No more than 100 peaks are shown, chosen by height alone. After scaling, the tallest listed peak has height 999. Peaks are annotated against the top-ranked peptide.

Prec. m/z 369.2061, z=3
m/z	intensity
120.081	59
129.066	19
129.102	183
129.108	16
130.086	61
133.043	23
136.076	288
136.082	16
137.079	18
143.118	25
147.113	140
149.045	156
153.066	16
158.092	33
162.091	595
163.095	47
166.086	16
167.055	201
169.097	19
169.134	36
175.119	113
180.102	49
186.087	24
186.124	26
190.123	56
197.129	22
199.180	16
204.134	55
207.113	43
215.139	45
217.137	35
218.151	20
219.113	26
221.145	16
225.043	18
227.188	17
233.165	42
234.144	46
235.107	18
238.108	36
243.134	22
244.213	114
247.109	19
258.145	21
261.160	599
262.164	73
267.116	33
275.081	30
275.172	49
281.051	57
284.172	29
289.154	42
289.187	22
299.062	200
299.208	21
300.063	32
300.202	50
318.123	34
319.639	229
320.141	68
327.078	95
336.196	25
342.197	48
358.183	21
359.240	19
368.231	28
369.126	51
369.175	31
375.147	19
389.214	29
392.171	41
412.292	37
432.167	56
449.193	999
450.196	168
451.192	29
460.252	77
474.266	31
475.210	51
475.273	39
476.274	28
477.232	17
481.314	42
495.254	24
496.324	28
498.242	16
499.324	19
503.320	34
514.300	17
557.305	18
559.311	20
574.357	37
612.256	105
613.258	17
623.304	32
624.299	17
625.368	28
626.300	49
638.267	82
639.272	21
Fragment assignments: {"147.113": "y1", "204.134": "y2", "275.172": "y3", "389.214": "y4", "460.252": "y5", "186.124": "b2", "299.208": "b3", "412.292": "b4", "499.324": "b5", "129.102": "y1-H2O", "130.086": "y1-NH3", "258.145": "y3-NH3", "169.097": "b2-NH3", "481.314": "b5-H2O"}
Possible sequences:
1. KGILSM[+15.9949]ANAGK: 90%
Molecular formula: C46H84N14O15S
Monoisotopic mass: 1104.5961 Da
Precursor error: +0.3 ppm
Share of listed intensity explained: 11%

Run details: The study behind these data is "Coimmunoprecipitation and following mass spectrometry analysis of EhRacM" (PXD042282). The analysed material came from Entamoeba histolytica HM-1:IMSS. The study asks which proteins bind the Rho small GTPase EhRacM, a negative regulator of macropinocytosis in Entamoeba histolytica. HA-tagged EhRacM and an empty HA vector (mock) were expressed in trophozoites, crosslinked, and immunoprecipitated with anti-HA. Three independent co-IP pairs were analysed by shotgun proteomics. Conditions of this sample: strain: HM-1:IMSS; material: trophozoites; genotype: empty vector (pEhEx-HA mock); treatment: DSP crosslinking; medium: BIS medium; extract: anti-HA co-immunoprecipitation eluate. Cleaved with trypsin. Mass spectrometer used: Orbitrap Fusion Lumos.